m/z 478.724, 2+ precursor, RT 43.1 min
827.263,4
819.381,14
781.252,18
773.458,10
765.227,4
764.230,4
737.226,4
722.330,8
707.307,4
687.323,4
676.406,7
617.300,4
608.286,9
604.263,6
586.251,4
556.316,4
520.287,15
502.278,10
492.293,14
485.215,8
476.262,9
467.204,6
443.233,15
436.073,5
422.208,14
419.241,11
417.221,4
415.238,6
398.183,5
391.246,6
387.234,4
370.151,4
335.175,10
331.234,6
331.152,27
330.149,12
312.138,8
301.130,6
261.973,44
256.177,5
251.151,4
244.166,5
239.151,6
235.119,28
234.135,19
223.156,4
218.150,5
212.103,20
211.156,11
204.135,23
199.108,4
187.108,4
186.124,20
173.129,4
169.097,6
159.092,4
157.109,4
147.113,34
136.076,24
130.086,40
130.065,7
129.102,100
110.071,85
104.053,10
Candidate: HPNWSMGK, 99%
Modified residues: none | Molecular formula: C42H61N13O11S | Calculated monoisotopic mass: 955.4334 Da | Intensity explained: 54% | Bonds covered: 7 of 7 | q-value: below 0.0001 | Protein match: 1-deoxy-D-xylulose 5-phosphate reductoisomerase (dxr, Q8R622) | Location: 197-204 | Taxon: Fusobacterium nucleatum | Stretches of unproven order: none
Peaks accounted for:
147.11  y1
204.14  y2
335.18  y3
422.21  y4
608.29  y5
722.33  y6
819.38  y7
235.12  b2
129.10  y1-H2O
130.09  y1-NH3
186.12  y2-H2O
187.11  y2-NH3
331.15  b3-H2O
604.26  b5-H2O
398.18  PNW internal
485.22  PNWS internal
104.05  imm M
110.07  imm H
159.09  imm W

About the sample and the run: Species of origin: Fusobacterium nucleatum subsp. nucleatum ATCC 23726. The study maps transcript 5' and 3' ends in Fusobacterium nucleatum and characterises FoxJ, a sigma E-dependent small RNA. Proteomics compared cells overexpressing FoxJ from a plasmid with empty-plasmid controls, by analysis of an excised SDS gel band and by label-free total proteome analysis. Digestion of the proteins employed trypsin. Instrument: Orbitrap Fusion, HCD.